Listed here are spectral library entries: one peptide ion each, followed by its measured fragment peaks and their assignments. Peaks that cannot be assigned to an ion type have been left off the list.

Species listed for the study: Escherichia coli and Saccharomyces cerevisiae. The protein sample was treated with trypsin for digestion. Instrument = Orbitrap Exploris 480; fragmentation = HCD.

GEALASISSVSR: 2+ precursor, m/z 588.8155
157.133 15 int. AL-CO
159.077 17 a2
175.119 14 y1
185.128 12 int. AL
187.071 58 b2
258.109 82 b3
535.284 48 y5
648.363 21 y6
735.397 75 y7
806.434 100 y8
919.513 13 y9
Conf.: 99%

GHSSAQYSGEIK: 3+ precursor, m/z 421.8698
129.102 15 y1-H2O
130.086 10 y1-NH3
136.076 100 Y immonium
145.061 7 int. SG
147.113 23 y1
159.076 2 int. SA
167.093 6 a2
187.072 5 int. GE
195.087 34 b2
220.599 3 b5 2+
223.109 2 int. YS-CO
225.096 2 int. HS
242.185 4 y2-H2O
251.103 4 int. YS
260.197 30 y2
264.111 5 b3-H2O
267.149 3 y5 2+
274.103 26 int. SGE
282.119 11 b3
284.626 2 b6 2+
300.155 2 int. GEI
351.141 10 b4-H2O
369.150 12 b4
371.230 4 y3-H2O
387.188 4 int. SGEI
389.240 2 y3
403.707 2 y7-H2O 2+
412.193 8 a5
437.166 6 int. YSGE
440.189 29 b5
446.260 25 y4
515.281 4 y5-H2O
533.293 56 y5
550.238 7 b6-H2O
568.247 23 b6
678.350 3 y6-H2O
696.358 26 y6
731.311 2 b7
807.391 4 y7-NH3
Conf.: 99%